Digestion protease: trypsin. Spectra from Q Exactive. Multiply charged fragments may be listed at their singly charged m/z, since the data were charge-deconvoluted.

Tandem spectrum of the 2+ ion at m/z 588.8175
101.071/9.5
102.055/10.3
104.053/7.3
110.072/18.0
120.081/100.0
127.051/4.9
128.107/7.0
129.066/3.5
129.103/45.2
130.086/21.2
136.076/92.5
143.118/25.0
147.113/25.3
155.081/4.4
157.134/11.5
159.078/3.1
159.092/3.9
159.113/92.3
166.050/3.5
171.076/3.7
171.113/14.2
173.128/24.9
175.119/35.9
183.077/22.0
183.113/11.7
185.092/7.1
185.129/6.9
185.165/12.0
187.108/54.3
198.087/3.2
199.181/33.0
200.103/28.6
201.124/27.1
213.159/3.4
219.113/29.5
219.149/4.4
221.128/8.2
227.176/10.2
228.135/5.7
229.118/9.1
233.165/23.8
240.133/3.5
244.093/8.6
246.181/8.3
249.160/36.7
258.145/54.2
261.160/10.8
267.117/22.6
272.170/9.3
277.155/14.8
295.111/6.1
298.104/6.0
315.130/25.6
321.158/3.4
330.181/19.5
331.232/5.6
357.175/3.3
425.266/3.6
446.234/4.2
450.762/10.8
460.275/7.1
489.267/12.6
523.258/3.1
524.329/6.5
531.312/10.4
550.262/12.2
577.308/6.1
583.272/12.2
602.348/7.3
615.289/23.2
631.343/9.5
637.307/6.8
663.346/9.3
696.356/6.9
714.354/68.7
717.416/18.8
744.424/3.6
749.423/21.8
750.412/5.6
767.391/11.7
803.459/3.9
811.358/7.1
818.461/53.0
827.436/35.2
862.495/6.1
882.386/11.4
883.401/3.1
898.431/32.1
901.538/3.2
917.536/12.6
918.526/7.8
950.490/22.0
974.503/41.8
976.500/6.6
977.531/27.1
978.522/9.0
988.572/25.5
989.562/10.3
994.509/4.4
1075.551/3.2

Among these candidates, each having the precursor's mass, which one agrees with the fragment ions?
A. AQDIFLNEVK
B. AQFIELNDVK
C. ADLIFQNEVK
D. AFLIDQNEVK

Answer: A
Looking at matched b and y ions, we get 8 for A, 5 for B, 3 for C and 4 for D.

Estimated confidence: high, 99%
Fragment matches:
| m/z | ion |
|---|---|
| 120.081 | imm F |
| 129.103 | y1-H2O |
| 200.103 | b2 |
| 977.531 | y8 |
| 315.130 | b3 |
| 147.113 | y1 |
| 183.077 | b2-NH3 |
| 749.423 | y6 |
| 130.086 | y1-NH3 |
| 489.267 | y4 |
| 102.055 | imm E |
| 101.071 | imm Q |
| 246.181 | y2 |
| 602.348 | y5 |
| 298.104 | b3-NH3 |